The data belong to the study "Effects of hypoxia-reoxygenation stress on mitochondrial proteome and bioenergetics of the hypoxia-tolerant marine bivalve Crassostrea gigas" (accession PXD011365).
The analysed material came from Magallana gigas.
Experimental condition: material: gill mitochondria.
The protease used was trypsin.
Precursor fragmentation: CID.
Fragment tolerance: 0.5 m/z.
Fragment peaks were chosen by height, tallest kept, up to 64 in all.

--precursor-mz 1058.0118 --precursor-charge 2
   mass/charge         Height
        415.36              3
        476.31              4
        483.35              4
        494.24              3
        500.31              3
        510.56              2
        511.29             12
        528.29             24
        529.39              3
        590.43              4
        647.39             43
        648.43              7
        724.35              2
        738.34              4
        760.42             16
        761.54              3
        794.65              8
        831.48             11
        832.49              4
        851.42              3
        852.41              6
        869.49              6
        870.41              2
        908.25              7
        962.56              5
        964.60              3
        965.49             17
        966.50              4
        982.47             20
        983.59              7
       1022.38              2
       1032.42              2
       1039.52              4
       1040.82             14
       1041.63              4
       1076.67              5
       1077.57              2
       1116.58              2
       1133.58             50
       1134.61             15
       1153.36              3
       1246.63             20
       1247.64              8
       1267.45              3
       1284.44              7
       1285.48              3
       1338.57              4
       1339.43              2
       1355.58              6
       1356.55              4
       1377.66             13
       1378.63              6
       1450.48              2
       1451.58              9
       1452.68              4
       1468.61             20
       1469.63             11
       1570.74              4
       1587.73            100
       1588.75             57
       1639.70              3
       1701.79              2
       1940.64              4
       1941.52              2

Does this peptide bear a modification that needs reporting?
The answer is no.

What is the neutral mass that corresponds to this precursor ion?
Using (m/z − 1.00728) × 2, the mass is 2114.009 Da.

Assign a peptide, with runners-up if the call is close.
NADNIPLMIGNMAIGNWDR - 99%

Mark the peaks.
| m/z | ion |
|---|---|
| 476.31 | y3+ |
| 590.43 | y4+ |
| 647.39 | y5+ |
| 760.42 | y6+ |
| 831.48 | y7+ |
| 962.56 | y8+ |
| 1076.67 | y9+ |
| 1133.58 | y10+ |
| 1246.63 | y11+ |
| 1377.66 | y12+ |
| 1587.73 | y14+ |
| 794.65 | y14++ |
| 528.29 | b5+ |
| 738.34 | b7+ |
| 869.49 | b8+ |
| 982.47 | b9+ |
| 1039.52 | b10+ |
| 1355.58 | b13+ |
| 1468.61 | b14+ |
| 1639.70 | b16+ |
| 1116.58 | y10-NH3+ |
| 1570.74 | y14-NH3+ |
| 511.29 | b5-NH3+ |
| 851.42 | b8-H2O+ |
| 852.41 | b8-NH3+ |
| 964.60 | b9-H2O+ |
| 1338.57 | b13-NH3+ |
| 500.31 | a5+ |
| 965.49 | b9-NH3+ or y17++ |
| 529.39 | b5+ iso1 |
| 648.43 | y5+ iso1 |
| 761.54 | y6+ iso1 |
| 832.49 | y7+ iso1 |
| 870.41 | b8+ iso1 |
| 983.59 | b9+ iso1 |
| 1077.57 | y9+ iso1 |
| 1134.61 | y10+ iso1 |
| 1247.64 | y11+ iso1 |
| 1339.43 | b13-NH3+ iso1 |
| 1356.55 | b13+ iso1 |
| 1378.63 | y12+ iso1 |
| 1469.63 | b14+ iso1 |
| 1588.75 | y14+ iso1 |

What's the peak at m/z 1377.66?
The peak at m/z 1377.66 is the ion y12+, which here means the last 12 residues (MIGNMAIGNWDR), charge 1+.

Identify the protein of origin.
Mitochondrial-processing peptidase subunit beta (A0A8W8LKQ2), residues 296 to 314 (shared; other genes: 8).

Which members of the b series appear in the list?
b5, b7, b8, b9, b10, b13, b14 and b16.

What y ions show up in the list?
y3, y4, y5, y6, y7, y8, y9, y10, y11, y12 and y14.